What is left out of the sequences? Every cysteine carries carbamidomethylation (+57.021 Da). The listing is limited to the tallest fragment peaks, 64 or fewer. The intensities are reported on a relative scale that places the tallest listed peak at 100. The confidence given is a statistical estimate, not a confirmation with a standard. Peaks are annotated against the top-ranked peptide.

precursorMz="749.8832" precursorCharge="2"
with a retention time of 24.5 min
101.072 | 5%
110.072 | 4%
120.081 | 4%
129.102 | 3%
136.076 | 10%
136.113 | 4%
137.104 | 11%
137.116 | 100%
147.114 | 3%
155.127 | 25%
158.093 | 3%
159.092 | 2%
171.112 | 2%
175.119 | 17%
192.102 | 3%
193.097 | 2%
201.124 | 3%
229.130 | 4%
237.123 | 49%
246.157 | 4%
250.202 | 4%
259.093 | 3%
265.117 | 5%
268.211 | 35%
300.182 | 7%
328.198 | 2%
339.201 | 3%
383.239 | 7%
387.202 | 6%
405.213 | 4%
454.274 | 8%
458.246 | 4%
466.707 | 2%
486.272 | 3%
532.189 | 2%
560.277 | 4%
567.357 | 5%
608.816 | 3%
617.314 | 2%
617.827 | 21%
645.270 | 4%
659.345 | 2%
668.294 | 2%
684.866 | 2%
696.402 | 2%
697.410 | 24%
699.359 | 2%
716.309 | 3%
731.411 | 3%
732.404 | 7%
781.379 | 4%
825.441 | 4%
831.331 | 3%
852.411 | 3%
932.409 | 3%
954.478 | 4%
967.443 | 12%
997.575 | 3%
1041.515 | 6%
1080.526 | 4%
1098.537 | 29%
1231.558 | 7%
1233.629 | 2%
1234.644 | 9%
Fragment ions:
155.13 y1 +K[Label:13C(6)15N(2)]
268.21 y2 +I
383.24 y3 +D
454.27 y4 +A
567.36 y5 +L
696.40 y6 +E
825.44 y7 +E
954.48 y8 +E
1041.52 y9 +S
1098.54 y10 +G
1234.64 y11 +K[Label:13C(6)15N(2)]
617.83 y11^2+
699.36 y12^2+ +Y
265.12 b2 +TY
458.25 b4 +K[Label:13C(6)15N(2)]G
932.41 b8
466.71 b8^2+
1231.56 b11 +LAD
137.12 y1-H2O
250.20 y2-H2O
1080.53 y10-H2O
608.82 y11-H2O^2+
237.12 a2
259.09 internal EE
300.18 internal YK[Label:13C(6)15N(2)]
136.08 imm. Y
Candidate sequences:
1) TYK[Label:13C(6)15N(2)]GSEEELADIK[Label:13C(6)15N(2)] [99%]
Elemental formula: C52[13C]12H103N11[15N]4O25
Calculated monoisotopic mass: 1497.7534 Da
Precursor mass error: -1.0 ppm
Intensity explained: 67%
Backbone bonds with an ion: 12 of 12
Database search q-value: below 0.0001
Organism: Homo sapiens
Residues the ladder does not order: none

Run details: Source species: Homo sapiens. Recorded for this sample: strain: HEK293T; material: nuclear extract pull-down; extract: mononucleosome pull-down, in-gel digest; bait: H2AK119ub1 mononucleosome and unmodified H2A mononucleosome mixed. The sample was digested using trypsin. Acquired on Q Exactive with HCD.